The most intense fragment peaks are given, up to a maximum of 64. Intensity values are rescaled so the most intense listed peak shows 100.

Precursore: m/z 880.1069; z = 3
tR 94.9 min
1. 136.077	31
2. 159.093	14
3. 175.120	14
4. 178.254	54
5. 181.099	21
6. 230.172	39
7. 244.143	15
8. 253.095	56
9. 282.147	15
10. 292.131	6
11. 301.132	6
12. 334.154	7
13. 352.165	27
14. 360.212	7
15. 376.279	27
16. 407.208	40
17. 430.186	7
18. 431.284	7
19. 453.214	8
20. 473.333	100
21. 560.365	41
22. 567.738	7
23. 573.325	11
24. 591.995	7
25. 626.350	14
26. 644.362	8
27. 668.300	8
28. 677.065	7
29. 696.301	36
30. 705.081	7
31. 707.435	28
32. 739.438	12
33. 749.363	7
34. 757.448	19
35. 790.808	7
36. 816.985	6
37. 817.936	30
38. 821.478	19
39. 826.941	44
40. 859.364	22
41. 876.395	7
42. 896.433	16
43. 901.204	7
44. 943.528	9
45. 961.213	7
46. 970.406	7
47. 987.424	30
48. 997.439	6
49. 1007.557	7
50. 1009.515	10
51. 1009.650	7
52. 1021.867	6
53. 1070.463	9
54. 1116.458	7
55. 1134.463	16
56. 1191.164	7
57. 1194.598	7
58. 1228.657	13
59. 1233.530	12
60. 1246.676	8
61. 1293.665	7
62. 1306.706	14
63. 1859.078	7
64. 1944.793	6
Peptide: DHVTENYQM[Oxidation]VVPTTWNFSPK[TMT6plex] [0.99]
PTMs: oxidation on M9 and a TMT 6/10/11-plex tag on K20
Formula: C116[13C]4H177N28[15N]O36S
Error: +9.6 ppm
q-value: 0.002
From protein: Hydrogen:quinone oxidoreductase (Dhaf_2742, B8FWF6)
Order taken from the database: D1-H2, E5-N6, P12-T14
Assigned peaks:
136.077,immonium Y
159.093,immonium W
230.172,tag ion
253.095,b2
292.131,int. YQ
301.132,int. WN
334.154,b3-H2O
352.165,b3
376.279,y1
430.186,b7²⁺
453.214,b4
473.333,y2
560.365,y3
567.738,b9²⁺
696.301,b6
707.435,y4
817.936,y12-NH3²⁺
821.478,y5
859.364,b7
970.406,b8-NH3
987.424,b8
1007.557,y6
1070.463,b9-CH4SO
1116.458,b9-H2O
1134.463,b9
1233.530,b10
1306.706,y9

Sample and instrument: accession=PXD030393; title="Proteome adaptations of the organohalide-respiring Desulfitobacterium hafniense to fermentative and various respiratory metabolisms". Sample: Desulfitobacterium hafniense DCB-2. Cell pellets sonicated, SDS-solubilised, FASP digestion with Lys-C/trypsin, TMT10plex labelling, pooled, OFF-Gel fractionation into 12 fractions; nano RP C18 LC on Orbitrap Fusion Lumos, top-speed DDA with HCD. Sample details: strain: DCB-2; material: cells; extract: OFF-Gel peptide fraction; fraction: 04. Digestion of the proteins employed trypsin. For these measurements the instrument was Orbitrap Fusion Lumos and fragmentation was done by HCD.